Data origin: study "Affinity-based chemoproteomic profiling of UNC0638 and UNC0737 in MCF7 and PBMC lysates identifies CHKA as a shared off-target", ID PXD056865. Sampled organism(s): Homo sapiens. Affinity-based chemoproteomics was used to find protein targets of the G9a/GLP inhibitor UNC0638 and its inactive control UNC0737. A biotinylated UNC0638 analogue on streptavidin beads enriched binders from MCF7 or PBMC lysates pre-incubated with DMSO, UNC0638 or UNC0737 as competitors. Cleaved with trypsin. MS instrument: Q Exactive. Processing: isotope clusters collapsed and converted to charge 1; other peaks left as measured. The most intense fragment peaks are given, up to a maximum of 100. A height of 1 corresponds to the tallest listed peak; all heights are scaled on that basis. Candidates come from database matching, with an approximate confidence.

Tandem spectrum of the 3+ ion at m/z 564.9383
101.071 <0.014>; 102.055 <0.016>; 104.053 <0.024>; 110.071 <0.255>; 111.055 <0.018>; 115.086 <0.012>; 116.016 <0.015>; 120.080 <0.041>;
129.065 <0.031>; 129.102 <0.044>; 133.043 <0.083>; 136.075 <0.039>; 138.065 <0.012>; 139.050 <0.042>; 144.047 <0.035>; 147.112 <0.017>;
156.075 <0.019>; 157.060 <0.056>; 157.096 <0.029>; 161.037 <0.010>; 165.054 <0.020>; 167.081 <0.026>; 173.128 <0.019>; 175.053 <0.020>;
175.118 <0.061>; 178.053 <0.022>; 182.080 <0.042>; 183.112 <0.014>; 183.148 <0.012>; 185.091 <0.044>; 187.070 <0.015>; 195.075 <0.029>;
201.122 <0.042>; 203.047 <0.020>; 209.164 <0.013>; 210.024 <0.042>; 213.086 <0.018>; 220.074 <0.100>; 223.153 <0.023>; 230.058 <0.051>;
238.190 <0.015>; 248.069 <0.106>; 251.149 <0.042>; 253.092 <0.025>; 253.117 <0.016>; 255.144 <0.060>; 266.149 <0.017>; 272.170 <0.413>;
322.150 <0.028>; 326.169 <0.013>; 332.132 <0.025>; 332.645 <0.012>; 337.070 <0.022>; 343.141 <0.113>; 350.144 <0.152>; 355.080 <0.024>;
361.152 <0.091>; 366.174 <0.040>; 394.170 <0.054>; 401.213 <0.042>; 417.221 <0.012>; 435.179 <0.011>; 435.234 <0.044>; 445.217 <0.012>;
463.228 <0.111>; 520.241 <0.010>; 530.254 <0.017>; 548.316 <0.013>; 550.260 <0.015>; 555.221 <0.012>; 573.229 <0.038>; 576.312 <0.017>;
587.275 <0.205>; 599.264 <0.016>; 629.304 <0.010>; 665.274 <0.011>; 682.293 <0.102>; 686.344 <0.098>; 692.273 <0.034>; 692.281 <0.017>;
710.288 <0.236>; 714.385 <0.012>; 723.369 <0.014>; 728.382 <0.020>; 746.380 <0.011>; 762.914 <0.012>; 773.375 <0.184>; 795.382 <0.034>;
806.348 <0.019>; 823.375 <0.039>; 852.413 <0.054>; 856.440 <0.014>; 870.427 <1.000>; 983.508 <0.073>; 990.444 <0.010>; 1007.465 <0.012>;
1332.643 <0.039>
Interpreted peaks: 102.055 Imm-E, 110.071 Imm-H, 129.102 int. VG-CO, 133.043 a1, 157.096 int. VG, 167.081 int. PS-H2O, 173.128 int. SL-CO, 175.118 y1, 183.112 int. SL-H2O, 185.091 int. PS, 187.070 int. GE, 201.122 int. SL, 213.086 int. PD, 220.074 a2, 223.153 int. HL-CO, 230.058 b2-H2O, 248.069 b2, 251.149 int. HL, 253.092 int. DH, 255.144 y2-NH3, 272.170 y2, 326.169 int. LPD, 343.141 b3-H2O, 350.144 int. PDH, 361.152 b3, 366.174 int. DHL, 401.213 y3, 435.234 int. HLPS, 463.228 int. LPDH, 530.254 y4, 555.221 b5-H2O, 573.229 b5, 587.275 y5, 599.264 int. PSVGEE, 682.293 a6, 686.344 y6, 692.281 b6-H2O, 710.288 b6, 723.369 y13 2+, 773.375 y7, 795.382 a7, 823.375 b7, 852.413 y8-H2O, 870.427 y8, 983.508 y9, 1007.465 b9, 1332.643 y12
Interpretation: C(+57.02)SLPDHLPSVGEEPR
P(correct): 0.99
Modifications: carbamidomethylation on C1; Chemical formula: C71H113N21O25S; Calculated mass: 1691.7937 Da; Share of listed intensity explained: 80%; Bonds covered: 12 of 14; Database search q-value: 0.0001; Protein match: Choline/ethanolamine kinase (CHKB, Q9Y259); Protein positions: 85-99; Taxon: Homo sapiens; Order taken from the database: C1-S2, P4-D5